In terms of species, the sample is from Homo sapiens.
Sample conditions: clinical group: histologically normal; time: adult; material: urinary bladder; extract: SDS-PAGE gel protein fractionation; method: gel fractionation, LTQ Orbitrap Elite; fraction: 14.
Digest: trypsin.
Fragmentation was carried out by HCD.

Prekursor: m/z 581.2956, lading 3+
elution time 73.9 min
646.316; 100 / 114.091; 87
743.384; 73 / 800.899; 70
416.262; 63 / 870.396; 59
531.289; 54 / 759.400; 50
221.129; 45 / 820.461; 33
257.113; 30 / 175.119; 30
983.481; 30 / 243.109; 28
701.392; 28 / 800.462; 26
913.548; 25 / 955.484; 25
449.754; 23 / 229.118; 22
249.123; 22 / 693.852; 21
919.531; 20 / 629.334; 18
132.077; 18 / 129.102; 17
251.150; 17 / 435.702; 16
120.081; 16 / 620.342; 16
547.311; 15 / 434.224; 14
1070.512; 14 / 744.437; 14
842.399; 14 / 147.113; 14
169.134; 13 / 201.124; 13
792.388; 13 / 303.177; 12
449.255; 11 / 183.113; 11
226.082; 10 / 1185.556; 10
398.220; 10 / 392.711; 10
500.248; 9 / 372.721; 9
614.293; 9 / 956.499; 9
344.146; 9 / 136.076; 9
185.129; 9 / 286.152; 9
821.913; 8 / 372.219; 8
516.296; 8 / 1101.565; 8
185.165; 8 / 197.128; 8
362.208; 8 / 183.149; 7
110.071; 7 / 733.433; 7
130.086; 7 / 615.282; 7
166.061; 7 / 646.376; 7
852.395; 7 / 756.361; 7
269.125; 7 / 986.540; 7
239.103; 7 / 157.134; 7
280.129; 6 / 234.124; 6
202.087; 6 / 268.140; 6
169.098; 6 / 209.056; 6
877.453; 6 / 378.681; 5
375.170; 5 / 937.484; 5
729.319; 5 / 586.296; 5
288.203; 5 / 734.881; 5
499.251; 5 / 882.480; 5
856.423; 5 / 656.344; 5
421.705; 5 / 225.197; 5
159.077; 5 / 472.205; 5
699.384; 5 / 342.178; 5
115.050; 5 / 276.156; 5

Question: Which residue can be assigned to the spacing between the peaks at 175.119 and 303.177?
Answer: It works out to 128.058, which fits glutamine (Q) (residue mass 128.059).

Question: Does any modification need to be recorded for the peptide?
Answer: Yes, specifically acetylation on the N-terminus.

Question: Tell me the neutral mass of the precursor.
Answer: First m/z − 1.00728, then × 3: 1740.865 Da.

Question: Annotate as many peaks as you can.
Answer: 175.119: y1 +R, 303.177: y2 +Q, 416.262: y3 +L, 531.289: y4 +D, 646.316: y5 +D, 759.400: y6 +L, 629.334: y10++, 693.852: y11++ +E, 743.384: y12++ +V, 800.899: y13++ +D, 257.113: b2 +[Acetyl]-VD, 378.681: b6++, 870.396: b7 +N, 435.702: b7++, 983.481: b8 +L, 286.152: y2-NH3, 734.881: y12-NH3++, 792.388: y13-NH3++, 239.103: b2-H2O, 114.091: a1, 229.118: a2, 842.399: a7, 955.484: a8, 344.146: internal DVE, 472.205: internal DDLQ, 500.248: internal DVER

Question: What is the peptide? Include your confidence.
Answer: [Acetyl]-VDVERDNLLDDLQR
Certainty: firm, 99%

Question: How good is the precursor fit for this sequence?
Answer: Calc. m/z 581.2954, error +0.4 ppm.